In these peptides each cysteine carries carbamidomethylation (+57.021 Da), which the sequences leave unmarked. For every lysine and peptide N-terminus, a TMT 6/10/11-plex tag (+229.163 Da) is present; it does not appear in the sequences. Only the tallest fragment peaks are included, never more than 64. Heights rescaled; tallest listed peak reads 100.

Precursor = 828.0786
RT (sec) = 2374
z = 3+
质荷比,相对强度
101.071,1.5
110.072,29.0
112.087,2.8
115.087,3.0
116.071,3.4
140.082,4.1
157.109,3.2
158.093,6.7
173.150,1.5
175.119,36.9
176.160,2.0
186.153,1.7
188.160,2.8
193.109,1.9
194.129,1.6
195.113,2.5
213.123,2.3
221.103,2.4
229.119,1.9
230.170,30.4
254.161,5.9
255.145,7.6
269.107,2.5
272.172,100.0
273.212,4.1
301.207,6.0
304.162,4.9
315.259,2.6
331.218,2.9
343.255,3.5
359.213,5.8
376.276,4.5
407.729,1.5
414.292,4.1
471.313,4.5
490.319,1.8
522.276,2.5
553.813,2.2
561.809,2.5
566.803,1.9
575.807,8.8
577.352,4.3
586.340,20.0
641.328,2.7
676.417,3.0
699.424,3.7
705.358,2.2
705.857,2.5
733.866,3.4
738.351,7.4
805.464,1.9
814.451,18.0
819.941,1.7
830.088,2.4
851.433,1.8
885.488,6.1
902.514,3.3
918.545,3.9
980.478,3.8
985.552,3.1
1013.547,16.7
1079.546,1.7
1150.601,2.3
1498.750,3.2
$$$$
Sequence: ALGDIDAQHMQGVQETATDPR, probability 99%
Modifications: only the fixed ones; Chemical formula: C100[13C]4H169N30[15N]O37S; Matched intensity: 77%; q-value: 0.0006; Neutral mass: 2481.214 Da; Order taken from the database: V13-D19
Annotated peaks:
101.071 imm(Q)
110.072 imm(H)
112.087 imm(R-NH3)
157.109 y1-H2O
158.093 y1-NH3
175.119 y1
229.119 internal-DI
230.170 tag ion
254.161 y2-H2O
255.145 y2-NH3
269.107 internal-HM
272.172 y2
273.212 a1
301.207 b1
414.292 b2
471.313 b3
566.803 b9-H2O++
575.807 b9++
586.340 b4
641.328 b10++
699.424 b5
705.358 b11++
705.857 b11++ isotope
733.866 b12++
814.451 b6
885.488 b7
985.552 a8
1013.547 b8
1150.601 b9

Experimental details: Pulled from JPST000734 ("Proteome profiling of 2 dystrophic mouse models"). The sample comes from Mus musculus. Experimental condition: strain: C57BL/6 background; material: tibialis anterior muscle; health: mixed: healthy and Duchenne muscular dystrophy models; multiplexed genotypes: wild type, mdx, mdx52 (3 mice each); fraction: IEF fraction 23. Proteins were subjected to digestion with trypsin. Recorded with HCD fragmentation (instrument: Q Exactive).